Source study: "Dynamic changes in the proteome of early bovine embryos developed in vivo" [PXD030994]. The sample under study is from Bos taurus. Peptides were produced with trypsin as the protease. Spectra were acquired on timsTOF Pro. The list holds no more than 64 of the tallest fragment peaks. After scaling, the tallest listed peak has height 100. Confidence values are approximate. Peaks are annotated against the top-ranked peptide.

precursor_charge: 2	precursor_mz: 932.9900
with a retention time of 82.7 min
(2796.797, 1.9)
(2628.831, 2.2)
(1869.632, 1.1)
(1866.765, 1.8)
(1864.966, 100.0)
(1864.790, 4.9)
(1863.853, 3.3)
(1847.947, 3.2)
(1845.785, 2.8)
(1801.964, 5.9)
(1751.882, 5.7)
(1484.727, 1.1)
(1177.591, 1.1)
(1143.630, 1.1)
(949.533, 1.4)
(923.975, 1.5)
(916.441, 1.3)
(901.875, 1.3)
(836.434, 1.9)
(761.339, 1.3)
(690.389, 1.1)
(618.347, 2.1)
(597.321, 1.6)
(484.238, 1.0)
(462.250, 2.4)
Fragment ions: precursor+ (1864.97) | y17+ (1751.88) | y4+ (462.25) | y6+ (618.35) | b6+ (597.32) | precursor-H2O++ (923.98) | y9+ (949.53) | b9+ (916.44) | y14+ (1484.73)
Top hit: LPGISETAM(ox)IFAGVDVTK (confidence 90%)
PTMs: oxidation on M9
Formula: C83H137N19O27S
Calculated monoisotopic mass: 1863.9652 Da
Matched intensity: 77%
Backbone bonds with an ion: 6 of 17
Protein: Succinate dehydrogenase [ubiquinone] flavoprotein subunit, mitochondrial (SDHA, P31039)
Protein positions: 381-398
Taxon: Bos taurus